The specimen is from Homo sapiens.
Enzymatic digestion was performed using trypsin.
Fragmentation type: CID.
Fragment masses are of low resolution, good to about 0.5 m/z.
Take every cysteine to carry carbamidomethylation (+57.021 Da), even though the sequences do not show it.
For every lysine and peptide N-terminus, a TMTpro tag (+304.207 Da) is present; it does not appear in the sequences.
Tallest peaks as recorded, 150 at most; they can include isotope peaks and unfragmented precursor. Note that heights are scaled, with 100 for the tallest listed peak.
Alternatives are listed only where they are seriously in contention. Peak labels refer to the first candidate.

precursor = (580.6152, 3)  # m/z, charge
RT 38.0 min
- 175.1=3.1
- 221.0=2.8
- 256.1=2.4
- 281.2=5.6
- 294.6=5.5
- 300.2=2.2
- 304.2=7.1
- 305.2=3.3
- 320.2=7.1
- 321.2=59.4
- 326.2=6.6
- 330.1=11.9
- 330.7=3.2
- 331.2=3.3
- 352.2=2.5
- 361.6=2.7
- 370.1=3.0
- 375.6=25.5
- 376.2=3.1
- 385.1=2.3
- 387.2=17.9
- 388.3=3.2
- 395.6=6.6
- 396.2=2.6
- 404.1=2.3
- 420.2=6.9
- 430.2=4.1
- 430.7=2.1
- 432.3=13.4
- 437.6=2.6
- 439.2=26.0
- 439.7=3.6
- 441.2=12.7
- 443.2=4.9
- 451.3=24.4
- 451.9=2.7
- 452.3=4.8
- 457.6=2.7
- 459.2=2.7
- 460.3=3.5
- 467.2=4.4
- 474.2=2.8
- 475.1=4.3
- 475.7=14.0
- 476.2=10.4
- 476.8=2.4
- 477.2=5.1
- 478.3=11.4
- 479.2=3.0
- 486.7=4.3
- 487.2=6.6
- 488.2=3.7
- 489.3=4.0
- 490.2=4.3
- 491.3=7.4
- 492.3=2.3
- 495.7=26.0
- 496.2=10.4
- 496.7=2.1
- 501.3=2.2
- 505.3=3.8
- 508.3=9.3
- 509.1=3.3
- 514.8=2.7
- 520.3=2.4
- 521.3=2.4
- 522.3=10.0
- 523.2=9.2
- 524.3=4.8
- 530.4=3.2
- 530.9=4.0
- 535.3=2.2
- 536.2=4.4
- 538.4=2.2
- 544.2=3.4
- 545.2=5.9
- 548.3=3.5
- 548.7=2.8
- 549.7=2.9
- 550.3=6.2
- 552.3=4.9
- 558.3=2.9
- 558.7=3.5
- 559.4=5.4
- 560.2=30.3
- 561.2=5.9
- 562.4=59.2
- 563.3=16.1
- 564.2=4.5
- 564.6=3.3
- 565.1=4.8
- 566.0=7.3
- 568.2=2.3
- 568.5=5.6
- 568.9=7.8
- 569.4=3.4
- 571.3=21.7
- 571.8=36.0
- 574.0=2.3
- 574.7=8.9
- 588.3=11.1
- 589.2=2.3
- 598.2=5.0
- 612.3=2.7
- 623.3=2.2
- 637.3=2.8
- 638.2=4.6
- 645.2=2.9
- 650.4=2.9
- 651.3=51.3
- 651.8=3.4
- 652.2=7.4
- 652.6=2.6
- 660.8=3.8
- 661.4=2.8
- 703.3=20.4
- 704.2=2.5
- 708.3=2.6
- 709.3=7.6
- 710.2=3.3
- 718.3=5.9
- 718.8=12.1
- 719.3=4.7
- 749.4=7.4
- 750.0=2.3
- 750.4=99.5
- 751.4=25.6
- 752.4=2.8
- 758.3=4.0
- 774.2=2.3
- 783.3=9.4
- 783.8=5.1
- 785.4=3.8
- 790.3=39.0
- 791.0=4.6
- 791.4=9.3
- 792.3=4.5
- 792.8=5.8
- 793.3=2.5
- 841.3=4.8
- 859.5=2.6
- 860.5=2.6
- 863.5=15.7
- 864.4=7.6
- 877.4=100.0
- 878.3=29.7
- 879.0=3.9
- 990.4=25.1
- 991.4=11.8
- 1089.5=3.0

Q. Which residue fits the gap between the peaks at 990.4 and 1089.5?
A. The residue mass of valine (V) is 99.1, which matches the gap of 99.1.

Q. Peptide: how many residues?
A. A total of 12 residues.

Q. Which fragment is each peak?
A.
175.1 → y_1 +R
304.2 → y_2 +E
441.2 → y_3 +H
588.3 → y_4 +F
703.3 → y_5 +D
790.3 → y_6 +S
877.4 → y_7 +S
439.2 → y_7++
990.4 → y_8 +I
495.7 → y_8++
1089.5 → y_9 +V
420.2 → b_1 +D
491.3 → b_2 +A
651.3 → b_3 +C
750.4 → b_4 +V
863.5 → b_5 +I
432.3 → b_5++
475.7 → b_6++ +S
718.8 → b_10++
783.3 → b_11++ +E
571.3 → y_4-NH3
623.3 → a_3
574.7 → precursor-H2O+++
492.3 → b_2 M+1
589.2 → y_4 M+1
704.2 → y_5 M+1
751.4 → b_4 M+1
864.4 → b_5 M+1
878.3 → y_7 M+1
991.4 → y_8 M+1

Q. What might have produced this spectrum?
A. DACVISSDFHER
How sure: confident, 99%

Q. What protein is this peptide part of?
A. Transmembrane 9 superfamily member 2 (TM9SF2, Q99805), residues 192 to 203.